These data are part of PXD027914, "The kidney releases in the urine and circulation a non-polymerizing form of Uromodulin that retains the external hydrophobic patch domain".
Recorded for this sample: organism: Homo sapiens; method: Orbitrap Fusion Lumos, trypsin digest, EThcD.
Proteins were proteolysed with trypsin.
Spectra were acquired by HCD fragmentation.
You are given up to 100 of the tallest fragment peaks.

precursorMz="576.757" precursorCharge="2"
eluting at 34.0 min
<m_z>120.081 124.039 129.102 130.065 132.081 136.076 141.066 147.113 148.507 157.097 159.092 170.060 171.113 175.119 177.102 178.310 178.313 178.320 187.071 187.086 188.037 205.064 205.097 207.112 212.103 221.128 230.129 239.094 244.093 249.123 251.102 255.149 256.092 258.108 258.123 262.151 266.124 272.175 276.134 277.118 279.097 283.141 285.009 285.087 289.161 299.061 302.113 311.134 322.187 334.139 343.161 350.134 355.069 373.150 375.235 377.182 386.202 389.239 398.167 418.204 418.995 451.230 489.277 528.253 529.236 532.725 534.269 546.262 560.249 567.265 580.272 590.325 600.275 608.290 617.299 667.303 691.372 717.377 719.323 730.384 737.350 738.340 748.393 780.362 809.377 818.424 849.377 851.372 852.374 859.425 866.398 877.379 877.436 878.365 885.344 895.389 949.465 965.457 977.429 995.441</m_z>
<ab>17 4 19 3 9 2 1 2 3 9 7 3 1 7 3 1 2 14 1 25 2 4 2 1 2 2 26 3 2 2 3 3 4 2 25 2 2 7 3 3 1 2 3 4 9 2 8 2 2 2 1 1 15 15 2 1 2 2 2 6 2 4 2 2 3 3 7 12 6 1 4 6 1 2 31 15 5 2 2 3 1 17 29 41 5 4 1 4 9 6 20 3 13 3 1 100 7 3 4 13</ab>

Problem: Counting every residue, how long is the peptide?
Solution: It contains 10 residues.

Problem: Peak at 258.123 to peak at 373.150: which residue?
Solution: That is a gap of 115.027, so it matches aspartate (D) (residue mass 115.027).

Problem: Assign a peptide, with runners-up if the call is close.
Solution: AWDYAQEGGR (99%)

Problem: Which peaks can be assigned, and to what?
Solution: 895.389 (y8) | 780.362 (y7) | 617.299 (y6) | 230.129 (a2) | 258.123 (b2) | 373.150 (b3) | 546.262 (y5) | 289.161 (y3) | 302.113 (int WD) | 175.119 (y1) | 159.092 (W immonium) | 418.204 (y4) | 529.236 (y5-NH3) | 877.379 (y8-H2O) | 878.365 (y8-NH3) | 532.725 (y9-NH3++) | 251.102 (int DY-CO) | 258.108 (int QE) | 136.076 (Y immonium) | 528.253 (y5-H2O) | 244.093 (int EGG) | 187.071 (int EG) | 279.097 (int DY) | 600.275 (y6-NH3) | 350.134 (int DYA)
Probably mixed in: AGFEGTTNISR (2+, m/z 576.79): 262.151 (y2) | 276.134 (b3) | 375.235 (y3) | 489.277 (y4) | 590.325 (y5) | 691.372 (y6) | 748.393 (y7) | 877.436 (y8)